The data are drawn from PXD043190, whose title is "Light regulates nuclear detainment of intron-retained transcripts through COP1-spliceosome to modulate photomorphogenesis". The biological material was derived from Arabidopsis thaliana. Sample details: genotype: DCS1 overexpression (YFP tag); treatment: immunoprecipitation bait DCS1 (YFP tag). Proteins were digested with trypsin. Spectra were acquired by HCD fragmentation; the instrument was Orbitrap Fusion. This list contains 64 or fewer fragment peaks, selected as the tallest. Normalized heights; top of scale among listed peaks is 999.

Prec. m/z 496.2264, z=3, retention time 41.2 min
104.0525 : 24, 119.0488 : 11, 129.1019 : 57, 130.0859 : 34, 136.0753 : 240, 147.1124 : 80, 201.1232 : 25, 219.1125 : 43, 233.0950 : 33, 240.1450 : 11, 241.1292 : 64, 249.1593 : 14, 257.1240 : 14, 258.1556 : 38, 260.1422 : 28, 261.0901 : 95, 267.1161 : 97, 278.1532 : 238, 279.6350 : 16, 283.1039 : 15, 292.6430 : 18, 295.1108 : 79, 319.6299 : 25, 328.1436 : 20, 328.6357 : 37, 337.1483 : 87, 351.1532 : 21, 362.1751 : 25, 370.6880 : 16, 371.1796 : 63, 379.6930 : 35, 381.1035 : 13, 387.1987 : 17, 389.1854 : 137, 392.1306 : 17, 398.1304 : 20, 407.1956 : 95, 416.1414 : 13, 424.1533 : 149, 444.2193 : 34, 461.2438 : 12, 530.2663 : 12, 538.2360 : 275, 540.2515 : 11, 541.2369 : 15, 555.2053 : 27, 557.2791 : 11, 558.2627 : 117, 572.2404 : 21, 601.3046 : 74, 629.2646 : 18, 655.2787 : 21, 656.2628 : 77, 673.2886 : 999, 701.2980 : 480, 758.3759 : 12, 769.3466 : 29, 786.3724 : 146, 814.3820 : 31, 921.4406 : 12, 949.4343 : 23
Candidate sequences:
- TREGNDLYMEMK, probability 99%
Modified residues: none
Error: -1.2 ppm
Matched intensity: 89%
Species: Arabidopsis thaliana
Order not fixed by the main ion series: T1-R2
Peaks accounted for:
104.05 → imm(M)
129.10 → y1-H2O
130.09 → y1-NH3
136.08 → imm(Y)
147.11 → y1
233.10 → internal-ME-CO
240.15 → b2-H2O
241.13 → b2-NH3
258.16 → b2
260.14 → y2-H2O
261.09 → internal-ME
267.12 → internal-YM-CO
278.15 → y2
279.64 → b5 2+
295.11 → internal-YM
328.14 → b6-H2O 2+
328.64 → b6-NH3 2+
337.15 → b6 2+
351.15 → y5 2+
387.20 → b3
389.19 → y3-H2O
392.13 → internal-MEM
407.20 → y3
416.14 → internal-EGND
424.15 → internal-YME
444.22 → b4
530.27 → a5
538.24 → y4
540.25 → b5-H2O
541.24 → b5-NH3
558.26 → b5
655.28 → b6-H2O
656.26 → b6-NH3
673.29 → b6
701.30 → y5
758.38 → a7
769.35 → b7-NH3
786.37 → b7
814.38 → y6
921.44 → a8
949.43 → b8